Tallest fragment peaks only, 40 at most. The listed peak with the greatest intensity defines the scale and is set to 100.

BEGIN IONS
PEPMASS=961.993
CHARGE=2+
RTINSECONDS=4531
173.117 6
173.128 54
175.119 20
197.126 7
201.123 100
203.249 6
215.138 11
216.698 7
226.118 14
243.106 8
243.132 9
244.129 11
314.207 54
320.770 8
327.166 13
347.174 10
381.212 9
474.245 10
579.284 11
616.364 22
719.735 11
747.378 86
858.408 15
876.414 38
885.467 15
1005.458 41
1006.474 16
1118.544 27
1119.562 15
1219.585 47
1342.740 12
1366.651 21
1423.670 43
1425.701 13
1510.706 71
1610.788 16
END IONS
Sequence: SLLVSGFTIEEPAGFAER [0.99]
Calculated mass: 1921.9785 Da
Share of listed intensity explained: 78%
Bonds covered: 12 of 17
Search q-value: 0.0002
Protein: Heat shock protein 90 (MMYC01_207924, A0A175VT02)
Neutral mass: 1921.971 Da
Specificity: one end was not made by the enzyme
Labelled peaks: 173.128 a2, 175.119 y1, 197.126 int TI-H2O, 201.123 b2, 215.138 int TI, 226.118 int PAG, 243.132 int IE, 244.129 int VSG, 314.207 b3, 579.284 y5, 747.378 y7, 858.408 y8-H2O, 876.414 y8, 1005.458 y9, 1118.544 y10, 1219.585 y11, 1366.651 y12, 1423.670 y13, 1510.706 y14

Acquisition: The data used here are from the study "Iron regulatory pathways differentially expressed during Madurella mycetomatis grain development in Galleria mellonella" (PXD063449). The sample was sourced from Madurella mycetomatis. Mycelia grown 7 days in iron-deplete medium, ground in liquid nitrogen, SDS lysis, FASP tryptic digest; 250 ng peptides on Dionex RSLCnano with Q Exactive, 2 h 13 min gradient, Top15 DDA; Proteome Discoverer search. Experimental condition: strain: MM55; material: mycelia; treatment: iron limitation; time: 7 days; medium: iron-deplete yeast nitrogen base with glucose and glutamine, pH 6.5; extract: SDS lysate, FASP tryptic digest. Digestion of the proteins employed trypsin. The fragmentation method was HCD, and the measurements were made on Q Exactive.